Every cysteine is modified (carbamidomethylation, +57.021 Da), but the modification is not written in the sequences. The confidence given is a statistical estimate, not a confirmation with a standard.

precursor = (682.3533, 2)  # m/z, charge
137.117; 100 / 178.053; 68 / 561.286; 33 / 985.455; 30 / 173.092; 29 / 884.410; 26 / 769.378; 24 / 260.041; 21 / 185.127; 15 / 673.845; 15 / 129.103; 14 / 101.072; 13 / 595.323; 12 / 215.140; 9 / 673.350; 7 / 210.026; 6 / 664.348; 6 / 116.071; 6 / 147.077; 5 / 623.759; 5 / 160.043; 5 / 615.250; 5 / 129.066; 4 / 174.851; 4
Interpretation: ELK[Label:13C(6)15N(2)]TDSSPNQAR[Label:13C(6)15N(4)] (prob. 99%)
Modifications: a heavy SILAC label on K3 and a heavy SILAC label on R12
Chemical formula: C42[13C]12H92N12[15N]6O22
Intensity explained: 36%
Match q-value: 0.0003
Source protein: Polypyrimidine tract-binding protein 1 (PTBP1, P26599)
Residues: 135-146
Precursor neutral mass: 1362.692 Da
Order not fixed by the main ion series: E1-L2, P8-A11
Annotation:
101.072	Q immonium
185.127	y1
215.140	a2
561.286	y10^2+
595.323	b5
673.350	p-H2O^2+
769.378	b7
884.410	y8
985.455	y9

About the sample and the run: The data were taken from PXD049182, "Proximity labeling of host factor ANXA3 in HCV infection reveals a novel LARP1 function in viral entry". Sample details: organism: Homo sapiens; hepatitis C virus; strain: Huh7.5; material: cell lysate streptavidin pull-down; extract: biotinylated proteins, streptavidin enrichment, in-gel trypsin digest. Digested with trypsin. Data were collected with HCD fragmentation on Q Exactive.